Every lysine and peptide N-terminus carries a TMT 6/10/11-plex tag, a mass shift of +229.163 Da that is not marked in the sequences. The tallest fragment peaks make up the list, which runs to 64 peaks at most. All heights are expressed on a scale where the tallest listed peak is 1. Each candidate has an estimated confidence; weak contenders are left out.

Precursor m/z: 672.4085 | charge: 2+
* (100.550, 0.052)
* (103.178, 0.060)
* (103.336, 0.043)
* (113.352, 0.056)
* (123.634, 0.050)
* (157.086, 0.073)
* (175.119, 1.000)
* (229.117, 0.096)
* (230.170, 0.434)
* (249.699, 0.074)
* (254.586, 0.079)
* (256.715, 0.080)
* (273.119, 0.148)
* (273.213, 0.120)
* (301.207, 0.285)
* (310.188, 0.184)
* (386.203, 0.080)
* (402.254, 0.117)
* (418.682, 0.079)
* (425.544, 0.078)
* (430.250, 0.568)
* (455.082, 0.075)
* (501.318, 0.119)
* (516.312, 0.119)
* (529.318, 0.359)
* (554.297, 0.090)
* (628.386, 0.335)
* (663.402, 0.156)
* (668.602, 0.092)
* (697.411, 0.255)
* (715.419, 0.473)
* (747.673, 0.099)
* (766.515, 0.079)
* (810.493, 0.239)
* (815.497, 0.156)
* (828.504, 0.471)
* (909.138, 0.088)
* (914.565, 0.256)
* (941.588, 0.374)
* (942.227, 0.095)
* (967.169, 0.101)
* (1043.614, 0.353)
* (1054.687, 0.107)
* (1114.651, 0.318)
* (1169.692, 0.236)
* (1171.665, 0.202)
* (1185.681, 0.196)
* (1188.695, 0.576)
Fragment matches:
y1	175.119
y4	516.312
y7	815.497
y8	914.565
y9	1043.614
b1	301.207
b2	430.250
b3	529.318
b4	628.386
b5	715.419
b6	828.504
b7	941.588
b9	1169.692
y2-NH3	273.119
y3-NH3	386.203
b5-H2O	697.411
b6-H2O	810.493
a1	273.213
a2	402.254
a3	501.318
p-H2O^2	663.402
int(EV)	229.117
whole tag	230.170
Likeliest peptide: AEVVSLLLDR
Chance of being right: 99%
Chemical formula: C57[13C]4H107N14[15N]O18
Monoisotopic mass: 1342.8023 Da
Mass error: +0.1 ppm
Share of listed intensity explained: 69%
Bond coverage: 8 of 9
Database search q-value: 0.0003
Protein match: Ankyrin repeat and KH domain containing 1 (ANKHD1, A0A8C0M8E9)
Organism: Canis lupus
Observed mass: 1342.802 Da
Order not shown by the fragments: L8-D9

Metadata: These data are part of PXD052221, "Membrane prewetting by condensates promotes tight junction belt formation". Derived from Canis lupus familiaris. Recorded for this sample: strain: MDCK-II. Proteins were proteolysed with trypsin. The peptides were measured on Orbitrap Fusion Lumos.